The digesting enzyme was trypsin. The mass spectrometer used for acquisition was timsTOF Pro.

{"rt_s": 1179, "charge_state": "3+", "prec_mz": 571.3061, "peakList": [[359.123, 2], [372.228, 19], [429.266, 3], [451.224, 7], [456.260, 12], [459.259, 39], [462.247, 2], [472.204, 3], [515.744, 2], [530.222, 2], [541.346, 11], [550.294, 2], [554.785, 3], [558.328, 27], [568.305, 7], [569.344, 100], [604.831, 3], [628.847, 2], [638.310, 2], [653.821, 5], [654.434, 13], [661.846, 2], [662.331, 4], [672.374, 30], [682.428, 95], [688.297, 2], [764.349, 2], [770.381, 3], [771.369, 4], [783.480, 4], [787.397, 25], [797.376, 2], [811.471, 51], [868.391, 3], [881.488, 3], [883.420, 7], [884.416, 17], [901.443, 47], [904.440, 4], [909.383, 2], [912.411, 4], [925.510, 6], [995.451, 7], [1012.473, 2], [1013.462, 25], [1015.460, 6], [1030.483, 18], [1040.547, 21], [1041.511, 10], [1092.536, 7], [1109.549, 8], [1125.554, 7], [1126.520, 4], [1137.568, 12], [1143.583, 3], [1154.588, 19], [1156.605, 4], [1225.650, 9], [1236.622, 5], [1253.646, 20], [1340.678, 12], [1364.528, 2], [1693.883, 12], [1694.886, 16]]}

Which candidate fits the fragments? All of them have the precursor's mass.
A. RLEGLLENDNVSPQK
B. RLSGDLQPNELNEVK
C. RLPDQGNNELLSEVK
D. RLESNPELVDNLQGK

A; RLEGLLENDNVSPQK.

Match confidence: 99%
What each peak is: int(END) at 359.123; y3 at 372.228; y8²⁺ at 451.224; b4 at 456.260; y4 at 459.259; int(LEND) at 472.204; y9²⁺ at 515.744; a5 at 541.346; y5 at 558.328; b5 at 569.344; a6 at 654.434; b12-H2O²⁺ at 661.846; b12-NH3²⁺ at 662.331; y6 at 672.374; b6 at 682.428; y7-NH3 at 770.381; a7 at 783.480; y7 at 787.397; b7 at 811.471; y8-H2O at 883.420; y8-NH3 at 884.416; y8 at 901.443; b8 at 925.510; y9-H2O at 1012.473; y9-NH3 at 1013.462; y9 at 1030.483; b9 at 1040.547; y10-H2O at 1125.554; b10-NH3 at 1137.568; y10 at 1143.583; b10 at 1154.588; b11-NH3 at 1236.622; b11 at 1253.646; b12 at 1340.678